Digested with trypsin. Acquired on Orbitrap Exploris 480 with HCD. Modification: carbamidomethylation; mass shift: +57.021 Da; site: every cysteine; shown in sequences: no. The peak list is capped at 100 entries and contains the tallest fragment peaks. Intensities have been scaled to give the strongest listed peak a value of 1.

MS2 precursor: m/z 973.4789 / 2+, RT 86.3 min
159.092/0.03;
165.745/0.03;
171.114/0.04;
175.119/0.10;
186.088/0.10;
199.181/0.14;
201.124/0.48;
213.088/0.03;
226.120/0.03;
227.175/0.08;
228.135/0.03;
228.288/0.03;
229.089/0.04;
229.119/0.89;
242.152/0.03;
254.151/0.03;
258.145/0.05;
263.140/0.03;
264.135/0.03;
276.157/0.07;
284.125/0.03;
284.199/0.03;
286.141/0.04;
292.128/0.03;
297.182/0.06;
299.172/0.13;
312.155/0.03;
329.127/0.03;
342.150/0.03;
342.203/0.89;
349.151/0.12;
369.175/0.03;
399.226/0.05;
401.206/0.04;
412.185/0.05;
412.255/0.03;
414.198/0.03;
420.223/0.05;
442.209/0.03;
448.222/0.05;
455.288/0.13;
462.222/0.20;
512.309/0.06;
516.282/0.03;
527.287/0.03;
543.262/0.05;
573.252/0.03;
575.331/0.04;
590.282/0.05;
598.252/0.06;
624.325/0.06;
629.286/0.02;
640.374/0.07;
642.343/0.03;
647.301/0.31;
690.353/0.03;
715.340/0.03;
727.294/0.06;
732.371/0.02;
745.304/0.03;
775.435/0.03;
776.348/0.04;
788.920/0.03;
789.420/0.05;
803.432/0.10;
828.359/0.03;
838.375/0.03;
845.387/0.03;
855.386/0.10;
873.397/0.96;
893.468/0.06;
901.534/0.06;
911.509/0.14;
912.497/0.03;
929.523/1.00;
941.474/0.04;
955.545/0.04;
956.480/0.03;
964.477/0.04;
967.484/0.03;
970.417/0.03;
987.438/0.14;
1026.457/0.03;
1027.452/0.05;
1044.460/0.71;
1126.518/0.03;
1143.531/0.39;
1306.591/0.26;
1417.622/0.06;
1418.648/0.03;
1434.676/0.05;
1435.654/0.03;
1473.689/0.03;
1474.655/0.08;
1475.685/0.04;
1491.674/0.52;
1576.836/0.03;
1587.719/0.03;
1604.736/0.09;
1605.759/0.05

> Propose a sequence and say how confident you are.
DILIGQYVGNPEGQGEEK
Match confidence: 0.99

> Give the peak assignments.
| m/z | ion |
|---|---|
| 276.157 | y2 +EK |
| 462.222 | y4 +GE |
| 590.282 | y5 +Q |
| 647.301 | y6 +G |
| 776.348 | y7 +E |
| 873.397 | y8 +P |
| 987.438 | y9 +N |
| 1044.460 | y10 +G |
| 1143.531 | y11 +V |
| 1306.591 | y12 +Y |
| 1491.674 | y14 +GQ |
| 1604.736 | y15 +I |
| 229.119 | b2 +DI |
| 342.203 | b3 +L |
| 455.288 | b4 +I |
| 512.309 | b5 +G |
| 640.374 | b6 +Q |
| 803.432 | b7 +Y |
| 258.145 | y2-H2O |
| 573.252 | y5-NH3 |
| 629.286 | y6-H2O |
| 855.386 | y8-H2O |
| 970.417 | y9-NH3 |
| 1026.457 | y10-H2O |
| 1126.518 | y11-NH3 |
| 1417.622 | y13-NH3 |
| 1474.655 | y14-NH3 |
| 1587.719 | y15-NH3 |
| 201.124 | a2 |
| 775.435 | a7 |
| 964.477 | prec-H2O^2 |
| 171.114 | int(IG) |
| 186.088 | int(GQ) |
| 199.181 | int(IL-CO) |
| 227.175 | int(IL) |
| 263.140 | int(YV) |
| 264.135 | int(QY-CO) |
| 284.125 | int(PEG) |
| 284.199 | int(LIG) |
| 292.128 | int(QY) |
| 299.172 | int(IGQ) |
| 349.151 | int(GQY) |
| 412.185 | int(PEGQ) |
| 412.255 | int(LIGQ) |
| 448.222 | int(GQYV) |
| 598.252 | int(PEGQGE) |

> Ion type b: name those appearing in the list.
b2, b3, b4, b5, b6 and b7.

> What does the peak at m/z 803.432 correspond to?
The identity of the m/z 803.432 peak is b7: the first 7 residues (DILIGQY), charge 1+.

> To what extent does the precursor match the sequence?
+0.2 ppm, based on a calculated m/z of 973.4787.